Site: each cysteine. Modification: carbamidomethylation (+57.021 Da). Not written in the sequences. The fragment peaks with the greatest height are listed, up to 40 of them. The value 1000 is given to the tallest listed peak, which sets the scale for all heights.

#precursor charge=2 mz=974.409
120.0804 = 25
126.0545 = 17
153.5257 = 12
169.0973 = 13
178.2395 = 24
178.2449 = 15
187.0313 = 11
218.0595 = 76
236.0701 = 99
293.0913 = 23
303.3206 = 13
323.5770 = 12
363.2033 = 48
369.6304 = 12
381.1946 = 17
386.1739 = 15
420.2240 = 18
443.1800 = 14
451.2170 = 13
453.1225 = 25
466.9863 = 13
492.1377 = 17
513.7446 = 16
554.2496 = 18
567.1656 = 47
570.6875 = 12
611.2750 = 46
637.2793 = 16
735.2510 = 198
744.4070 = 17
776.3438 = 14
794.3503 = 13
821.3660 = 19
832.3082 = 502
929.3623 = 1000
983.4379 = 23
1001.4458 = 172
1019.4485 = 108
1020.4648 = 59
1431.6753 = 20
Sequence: FGGFGPSGSGPAPPPAGGCGCG
Chance of being right: 0.90
Close rivals: none close
Modifications: only the fixed ones | Theoretical neutral mass: 1946.8040 Da | Matched intensity: 80% | Bonds covered: 8 of 21 | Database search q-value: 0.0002 | Source protein: Selenoprotein K-like (LOC113503718, A0A7E5WLH3) | Organism: Trichoplusia ni | Neutral mass: 1946.803 Da | Order not shown by the fragments: F1-S9, G10-A12, P15-A16, C21-G22
Ion assignments:
120.0804 = 25 [Imm-F]
126.0545 = 17 [?]
153.5257 = 12 [?]
169.0973 = 13 [int(PA)]
178.2395 = 24 [?]
178.2449 = 15 [?]
187.0313 = 11 [?]
218.0595 = 76 [y2-H2O]
236.0701 = 99 [y2]
293.0913 = 23 [y3]
303.3206 = 13 [?]
323.5770 = 12 [?]
363.2033 = 48 [int(PAPP)]
369.6304 = 12 [?]
381.1946 = 17 [?]
386.1739 = 15 [?]
420.2240 = 18 [int(PPPAG)]
443.1800 = 14 [?]
451.2170 = 13 [?]
453.1225 = 25 [y4]
466.9863 = 13 [?]
492.1377 = 17 [?]
513.7446 = 16 [?]
554.2496 = 18 [?]
567.1656 = 47 [y6]
570.6875 = 12 [?]
611.2750 = 46 [?]
637.2793 = 16 [?]
735.2510 = 198 [y8]
744.4070 = 17 [?]
776.3438 = 14 [b9-H2O]
794.3503 = 13 [b9]
821.3660 = 19 [?]
832.3082 = 502 [y9]
929.3623 = 1000 [y10]
983.4379 = 23 [?]
1001.4458 = 172 [b12-H2O]
1019.4485 = 108 [?]
1020.4648 = 59 [?]
1431.6753 = 20 [?]

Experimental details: Species listed for the study: Spodoptera frugiperda and Trichoplusia ni. The sample: strain: High Five; material: cells; extract: tryptic peptides, high pH reversed-phase prefractionated; method: MaxQuant Andromeda peak list, HCD FTMS. Proteins were digested with trypsin. The peak lists were processed by MaxQuant, which moves fragments of known charge to their 1+ m/z.